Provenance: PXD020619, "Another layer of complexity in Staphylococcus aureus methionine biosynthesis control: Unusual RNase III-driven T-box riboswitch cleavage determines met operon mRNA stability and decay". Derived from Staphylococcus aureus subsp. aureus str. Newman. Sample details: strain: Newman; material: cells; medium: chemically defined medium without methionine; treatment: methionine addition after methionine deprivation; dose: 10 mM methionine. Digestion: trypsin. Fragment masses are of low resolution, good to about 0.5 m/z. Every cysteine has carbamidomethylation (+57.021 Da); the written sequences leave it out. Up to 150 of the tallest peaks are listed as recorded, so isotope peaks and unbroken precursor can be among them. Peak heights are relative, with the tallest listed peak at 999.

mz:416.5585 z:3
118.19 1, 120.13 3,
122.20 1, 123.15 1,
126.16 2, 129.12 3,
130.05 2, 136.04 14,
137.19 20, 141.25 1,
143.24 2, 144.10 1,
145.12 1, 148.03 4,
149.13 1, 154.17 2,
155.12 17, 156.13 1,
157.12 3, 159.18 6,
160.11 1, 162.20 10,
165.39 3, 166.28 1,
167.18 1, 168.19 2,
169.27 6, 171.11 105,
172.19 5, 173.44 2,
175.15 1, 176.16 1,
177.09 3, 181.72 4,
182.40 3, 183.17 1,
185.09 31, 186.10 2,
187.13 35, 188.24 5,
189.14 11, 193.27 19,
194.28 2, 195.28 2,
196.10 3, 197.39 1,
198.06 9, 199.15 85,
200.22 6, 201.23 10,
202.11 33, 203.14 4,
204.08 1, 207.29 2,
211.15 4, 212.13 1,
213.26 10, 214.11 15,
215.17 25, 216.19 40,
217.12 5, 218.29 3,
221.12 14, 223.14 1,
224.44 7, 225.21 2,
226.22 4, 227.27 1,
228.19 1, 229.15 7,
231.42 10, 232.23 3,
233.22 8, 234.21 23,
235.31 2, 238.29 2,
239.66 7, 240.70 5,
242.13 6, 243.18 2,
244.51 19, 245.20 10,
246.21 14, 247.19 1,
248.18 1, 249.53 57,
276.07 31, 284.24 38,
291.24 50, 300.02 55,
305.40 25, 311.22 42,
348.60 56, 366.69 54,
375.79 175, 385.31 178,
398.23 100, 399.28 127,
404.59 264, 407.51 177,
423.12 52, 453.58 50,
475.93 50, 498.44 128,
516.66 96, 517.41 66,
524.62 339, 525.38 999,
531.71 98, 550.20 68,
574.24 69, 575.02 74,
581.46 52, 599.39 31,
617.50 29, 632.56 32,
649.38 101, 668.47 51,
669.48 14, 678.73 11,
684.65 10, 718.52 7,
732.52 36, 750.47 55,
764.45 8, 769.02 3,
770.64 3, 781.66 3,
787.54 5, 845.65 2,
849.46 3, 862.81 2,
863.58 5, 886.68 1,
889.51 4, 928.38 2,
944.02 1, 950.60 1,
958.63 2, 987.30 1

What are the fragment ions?
| m/z | ion |
|---|---|
| 185.09 | y1 |
| 284.24 | y2 |
| 385.31 | y3 |
| 498.44 | y4 |
| 599.39 | y5 |
| 531.71 | y9(2+) |
| 187.13 | b2 |
| 550.20 | b5 |
| 649.38 | b6 |
| 750.47 | b7 |
| 375.79 | b7(2+) |
| 581.46 | y5-18 |
| 291.24 | y5-18(2+) |

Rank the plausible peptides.
DAHPEVTLTVR(+10), probability 99%

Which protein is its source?
Organic hydroperoxide resistance protein-like (SAV0828, Q99VH8), residues 70 to 80.

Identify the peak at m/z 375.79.
That's b7(2+) at m/z 375.79, in other words the first 7 residues (DAHPEVT), charge 2+.

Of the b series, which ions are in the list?
b2, b5, b6 and b7.